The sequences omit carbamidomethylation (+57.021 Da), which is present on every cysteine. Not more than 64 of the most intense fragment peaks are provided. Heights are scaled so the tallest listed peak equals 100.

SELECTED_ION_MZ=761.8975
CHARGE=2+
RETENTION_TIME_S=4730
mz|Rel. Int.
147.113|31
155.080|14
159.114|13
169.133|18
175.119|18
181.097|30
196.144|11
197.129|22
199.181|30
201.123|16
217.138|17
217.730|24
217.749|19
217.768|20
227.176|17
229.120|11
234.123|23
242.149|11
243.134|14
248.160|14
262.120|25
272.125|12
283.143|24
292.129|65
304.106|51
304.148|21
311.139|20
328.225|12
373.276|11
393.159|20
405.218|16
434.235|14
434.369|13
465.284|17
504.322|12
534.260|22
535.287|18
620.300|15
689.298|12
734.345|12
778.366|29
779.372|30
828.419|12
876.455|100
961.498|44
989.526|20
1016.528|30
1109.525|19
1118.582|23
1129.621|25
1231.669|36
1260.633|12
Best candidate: YQLEIPENFITR - 90%
PTMs: none | Elemental formula: C70H107N17O21 | Precursor mass error: -1.5 ppm | Backbone bonds with an ion: 5 of 11 | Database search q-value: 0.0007 | Source protein: DNA mismatch repair protein (MSH6, A0AAA9SZP1) | Residues: 994-1005 | Species: Bos taurus | Precursor neutral mass: 1521.780 Da | Order not fixed by the main ion series: Y1-Q2, P6-T11
Fragment matches: y1 175.119; b2 292.129; b4 534.260; y7 876.455; y9 1118.582; y10 1231.669

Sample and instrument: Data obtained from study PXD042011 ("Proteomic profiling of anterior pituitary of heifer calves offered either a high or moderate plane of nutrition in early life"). The sample analysed here came from Bos taurus. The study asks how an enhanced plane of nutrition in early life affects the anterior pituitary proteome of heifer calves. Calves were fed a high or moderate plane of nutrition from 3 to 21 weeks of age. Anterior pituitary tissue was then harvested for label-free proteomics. Sample details: material: anterior pituitary; time: 21 weeks of age. The protease used was trypsin. Instrument and fragmentation method: Q Exactive HF, HCD.